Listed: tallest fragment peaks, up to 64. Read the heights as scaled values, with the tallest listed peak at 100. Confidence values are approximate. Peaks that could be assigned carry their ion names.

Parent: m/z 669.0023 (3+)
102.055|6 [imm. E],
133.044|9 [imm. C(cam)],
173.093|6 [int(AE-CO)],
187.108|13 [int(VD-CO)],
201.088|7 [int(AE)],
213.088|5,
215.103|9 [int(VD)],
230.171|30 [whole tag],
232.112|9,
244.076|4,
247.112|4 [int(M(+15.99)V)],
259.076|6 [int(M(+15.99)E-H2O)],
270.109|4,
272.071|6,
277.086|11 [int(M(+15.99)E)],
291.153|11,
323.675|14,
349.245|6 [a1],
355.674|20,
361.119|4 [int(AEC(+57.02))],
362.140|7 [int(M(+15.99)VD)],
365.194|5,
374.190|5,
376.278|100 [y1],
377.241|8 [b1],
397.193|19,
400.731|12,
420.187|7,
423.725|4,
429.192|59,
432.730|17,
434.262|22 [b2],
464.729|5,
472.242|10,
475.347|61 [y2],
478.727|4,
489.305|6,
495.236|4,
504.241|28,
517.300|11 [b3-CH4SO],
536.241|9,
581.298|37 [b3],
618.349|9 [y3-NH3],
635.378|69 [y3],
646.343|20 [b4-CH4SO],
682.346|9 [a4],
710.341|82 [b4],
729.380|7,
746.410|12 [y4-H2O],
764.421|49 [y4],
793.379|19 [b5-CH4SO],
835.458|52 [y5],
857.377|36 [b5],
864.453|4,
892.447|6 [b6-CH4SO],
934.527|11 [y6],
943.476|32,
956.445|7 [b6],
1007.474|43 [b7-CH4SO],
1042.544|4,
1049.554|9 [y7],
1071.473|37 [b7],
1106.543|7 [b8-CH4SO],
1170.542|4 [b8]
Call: (+229.16)-FGM(+15.99)EM(+15.99)VDVAEC(+57.02)VK(+229.16) (prob. 99%)
PTMs: a TMT 6/10/11-plex tag on the N-terminus, oxidation on M3, oxidation on M5, carbamidomethylation on C11 and a TMT 6/10/11-plex tag on K13
Mass error: +3.9 ppm
Explained intensity: 73%
Backbone bonds with an ion: 12 of 12
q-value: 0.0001
Protein: Aspartate--tRNA(Asp/Asn) ligase (aspS, B8FQR6)
Species: Desulfitobacterium hafniense
Neutral mass: 2003.985 Da
Stretches of unproven order: none

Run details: Sample source (organism): Desulfitobacterium hafniense DCB-2. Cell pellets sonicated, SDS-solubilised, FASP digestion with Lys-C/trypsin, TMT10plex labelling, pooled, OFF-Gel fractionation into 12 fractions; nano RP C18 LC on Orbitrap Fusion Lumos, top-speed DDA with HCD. The proteins had been digested by trypsin. Fragmentation: HCD; instrument: Orbitrap Fusion Lumos.